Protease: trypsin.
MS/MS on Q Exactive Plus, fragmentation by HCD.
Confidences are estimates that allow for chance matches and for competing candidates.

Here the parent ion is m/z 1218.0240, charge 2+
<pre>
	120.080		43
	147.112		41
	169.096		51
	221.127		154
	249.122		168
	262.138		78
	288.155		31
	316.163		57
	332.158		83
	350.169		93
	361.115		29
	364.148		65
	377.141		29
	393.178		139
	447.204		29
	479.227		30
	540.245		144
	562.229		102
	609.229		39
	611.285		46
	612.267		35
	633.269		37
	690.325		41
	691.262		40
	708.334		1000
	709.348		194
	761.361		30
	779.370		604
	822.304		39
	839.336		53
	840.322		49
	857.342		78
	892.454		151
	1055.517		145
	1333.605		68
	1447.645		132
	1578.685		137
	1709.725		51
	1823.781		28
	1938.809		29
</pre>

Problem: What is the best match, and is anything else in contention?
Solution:
1) TFTFDNMMNDYYIAPAFMDK: 0.99

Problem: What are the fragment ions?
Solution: 147.112 = y1, 262.138 = y2, 393.178 = y3, 540.245 = y4, 611.285 = y5, 708.334 = y6, 779.370 = y7, 892.454 = y8, 1055.517 = y9, 1333.605 = y11, 1447.645 = y12, 1578.685 = y13, 1709.725 = y14, 1823.781 = y15, 1938.809 = y16, 249.122 = b2, 350.169 = b3, 612.267 = b5, 857.342 = b7, 690.325 = y6-H2O, 761.361 = y7-H2O, 332.158 = b3-H2O, 479.227 = b4-H2O, 839.336 = b7-H2O, 840.322 = b7-NH3, 221.127 = a2, 169.096 = int. AP, 316.163 = int. PAF, 361.115 = int. DNM, 364.148 = int. TFD, 377.141 = int. FDN, 447.204 = int. PAFM, 562.229 = int. PAFMD, 120.080 = immonium F

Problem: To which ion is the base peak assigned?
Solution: It is y6 at m/z 708.334: the last 6 residues (PAFMDK), charge 1+.